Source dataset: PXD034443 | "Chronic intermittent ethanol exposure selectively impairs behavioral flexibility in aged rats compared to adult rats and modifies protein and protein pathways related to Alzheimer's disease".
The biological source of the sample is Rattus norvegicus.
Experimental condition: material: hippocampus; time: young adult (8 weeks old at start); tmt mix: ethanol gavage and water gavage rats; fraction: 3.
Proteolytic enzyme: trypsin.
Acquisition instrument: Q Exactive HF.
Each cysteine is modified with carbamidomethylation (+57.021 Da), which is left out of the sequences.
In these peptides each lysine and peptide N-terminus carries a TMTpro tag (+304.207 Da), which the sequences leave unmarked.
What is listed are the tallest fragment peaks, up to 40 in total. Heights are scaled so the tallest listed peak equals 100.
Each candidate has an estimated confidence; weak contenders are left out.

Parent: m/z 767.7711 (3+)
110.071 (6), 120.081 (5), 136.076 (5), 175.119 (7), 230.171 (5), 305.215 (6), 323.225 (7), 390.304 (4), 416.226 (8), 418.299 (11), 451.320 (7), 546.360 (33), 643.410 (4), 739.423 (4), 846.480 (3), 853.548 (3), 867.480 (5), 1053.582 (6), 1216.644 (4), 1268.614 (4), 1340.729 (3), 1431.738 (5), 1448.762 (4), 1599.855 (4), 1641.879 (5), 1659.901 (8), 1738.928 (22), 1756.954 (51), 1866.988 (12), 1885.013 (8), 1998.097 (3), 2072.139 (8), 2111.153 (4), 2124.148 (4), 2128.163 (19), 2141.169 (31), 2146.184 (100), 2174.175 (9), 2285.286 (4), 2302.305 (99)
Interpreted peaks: y1 (175.12), y4 (416.23), y13 (1448.76), b1 (418.30), b2 (546.36), b3 (643.41), b5 (853.55), y7-NH3 (739.42), y8-NH3 (867.48), y10-NH3 (1053.58), y11-NH3 (1216.64), y13-NH3 (1431.74), y15-NH3 (1641.88), y16-NH3 (1738.93), y17-NH3 (1866.99), a1 (390.30), immonium Y (136.08), tag ion (305.22)
Assignment: LQPPLSQYSVQALRPGSR [0.90]
Modifications: only the fixed ones; Calculated mass: 2300.2926 Da; Intensity explained: 27%; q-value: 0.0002; Protein's organism: Rattus norvegicus; Measured neutral mass: 2300.291 Da; Residues whose order the peaks leave open: P4-L5, S6-R14, P15-S17